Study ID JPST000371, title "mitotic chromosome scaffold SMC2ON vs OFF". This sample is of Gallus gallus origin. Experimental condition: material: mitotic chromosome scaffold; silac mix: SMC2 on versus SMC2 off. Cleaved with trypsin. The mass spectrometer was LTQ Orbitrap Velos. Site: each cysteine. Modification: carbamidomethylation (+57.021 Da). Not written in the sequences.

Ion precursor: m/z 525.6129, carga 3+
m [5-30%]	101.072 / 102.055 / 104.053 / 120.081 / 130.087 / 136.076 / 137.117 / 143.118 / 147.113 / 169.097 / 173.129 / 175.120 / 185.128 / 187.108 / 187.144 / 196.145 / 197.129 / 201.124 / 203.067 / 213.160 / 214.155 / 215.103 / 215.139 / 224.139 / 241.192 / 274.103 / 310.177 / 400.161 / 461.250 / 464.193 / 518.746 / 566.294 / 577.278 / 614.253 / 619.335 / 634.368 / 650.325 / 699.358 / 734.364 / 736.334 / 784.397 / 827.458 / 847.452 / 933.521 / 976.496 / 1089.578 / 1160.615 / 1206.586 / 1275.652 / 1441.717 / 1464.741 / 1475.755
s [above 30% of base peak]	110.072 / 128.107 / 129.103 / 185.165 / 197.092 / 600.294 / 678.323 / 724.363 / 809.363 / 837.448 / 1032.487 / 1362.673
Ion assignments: y_1+ +K = 147.113, y_5+ = 619.335, y_5++ = 310.177, y_6+ +D = 734.364, y_7+ +I = 847.452, y_8+ +E = 976.496, y_9+ +I = 1089.578, y_10+ +A = 1160.615, y_11+ +D = 1275.652, y_12+ +S = 1362.673, y_13+ +L = 1475.755, b_2+ +VL = 213.160, y_1-H2O+ = 129.103, y_1-NH3+ = 130.087, a_2+ = 185.165, imm E = 102.055
Best candidate: VLSDAIEIDKENTK
How sure: 99%
Modified residues: none | Molecular formula: C67H115N17O26 | Explained intensity: 26% | Protein: Pre-mRNA-processing factor 39 (FAM179B, A0A3Q2U6Y4) | Position in protein: 527-540 | Observed mass: 1573.817 Da | Order not fixed by the main ion series: K10-T13